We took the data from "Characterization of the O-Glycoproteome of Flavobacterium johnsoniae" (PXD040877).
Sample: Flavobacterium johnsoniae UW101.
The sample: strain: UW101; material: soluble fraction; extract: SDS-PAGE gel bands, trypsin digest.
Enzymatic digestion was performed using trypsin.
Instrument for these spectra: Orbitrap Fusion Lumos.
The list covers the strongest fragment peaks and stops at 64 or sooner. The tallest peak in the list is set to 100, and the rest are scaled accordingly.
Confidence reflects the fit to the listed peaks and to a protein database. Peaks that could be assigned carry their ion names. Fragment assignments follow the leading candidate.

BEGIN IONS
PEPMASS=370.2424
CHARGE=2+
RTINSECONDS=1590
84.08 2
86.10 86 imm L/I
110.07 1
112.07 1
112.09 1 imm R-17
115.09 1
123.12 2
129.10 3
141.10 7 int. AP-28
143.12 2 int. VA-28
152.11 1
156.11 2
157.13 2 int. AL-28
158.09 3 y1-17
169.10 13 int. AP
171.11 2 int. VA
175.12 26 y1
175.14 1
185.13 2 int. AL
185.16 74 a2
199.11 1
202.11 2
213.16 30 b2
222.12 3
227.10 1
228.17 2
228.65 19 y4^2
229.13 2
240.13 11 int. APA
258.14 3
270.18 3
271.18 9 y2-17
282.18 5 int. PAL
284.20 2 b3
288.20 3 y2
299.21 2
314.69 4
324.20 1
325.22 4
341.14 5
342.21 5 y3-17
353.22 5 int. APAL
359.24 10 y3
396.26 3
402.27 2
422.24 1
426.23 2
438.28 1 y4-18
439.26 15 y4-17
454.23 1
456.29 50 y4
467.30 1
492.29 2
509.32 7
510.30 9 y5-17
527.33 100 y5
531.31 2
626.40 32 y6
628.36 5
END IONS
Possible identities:
1) IVAPALR: high, 99%
Modified residues: none | Chemical formula: C34H62N10O8 | Calculated monoisotopic mass: 738.4752 Da | Precursor error: -6.7 ppm | Matched intensity: 88% | Cleavages seen: 6 of 6 | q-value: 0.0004 | Organism: Flavobacterium johnsoniae | Measured neutral mass: 738.470 Da | Residues whose order the peaks leave open: none